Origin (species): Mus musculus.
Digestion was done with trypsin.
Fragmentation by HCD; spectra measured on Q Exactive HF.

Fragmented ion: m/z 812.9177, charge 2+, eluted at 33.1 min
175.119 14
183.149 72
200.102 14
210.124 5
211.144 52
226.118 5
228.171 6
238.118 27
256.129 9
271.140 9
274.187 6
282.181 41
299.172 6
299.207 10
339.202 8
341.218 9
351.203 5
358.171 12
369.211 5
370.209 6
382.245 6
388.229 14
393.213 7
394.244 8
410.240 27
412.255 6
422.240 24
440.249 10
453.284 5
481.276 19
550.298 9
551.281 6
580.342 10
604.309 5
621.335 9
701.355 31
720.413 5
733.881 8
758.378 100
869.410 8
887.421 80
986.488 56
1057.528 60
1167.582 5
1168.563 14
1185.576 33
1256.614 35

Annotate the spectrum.
y7 758.378
y8 887.421
PL-CO internal 183.149
y10 1057.528
y9 986.488
PL internal 211.144
PLA internal 282.181
y12 1256.614
y11 1185.576
y6 701.355
b3-H2O 238.118
PLAQ internal 410.240
b5-H2O 422.240
PLAQA internal 481.276
y3 388.229
y1 175.119
y11-NH3 1168.563
AQ internal 200.102
b5 440.249
PLAQAV internal 580.342
AQA internal 271.140
a4 341.218
b6-H2O 550.298
b7-H2O 621.335
b3 256.129
y8-H2O 869.410
y14 2+ 733.881
AQAV internal 370.209
QAV internal 299.172
y2 274.187
a5 412.255
b6-NH3 551.281
y11-H2O 1167.582
b8-H2O 720.413
y5 604.309
b4-H2O 351.203
b4 369.211

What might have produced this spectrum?
GTPLAQAVEGPSENVR
ID confidence: 0.99
Lower-ranked matches: none close

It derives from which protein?
Cytochrome b-c1 complex subunit 1, mitochondrial (Uqcrc1, Q9CZ13), residues 194 to 209.

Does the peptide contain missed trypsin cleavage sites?
Missed sites: 0.

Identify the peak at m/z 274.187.
The signal at m/z 274.187 is annotated y2: the last 2 residues (VR), charge 1+.

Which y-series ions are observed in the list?
y1, y2, y3, y5, y6, y7, y8, y9, y10, y11, y12 and y14.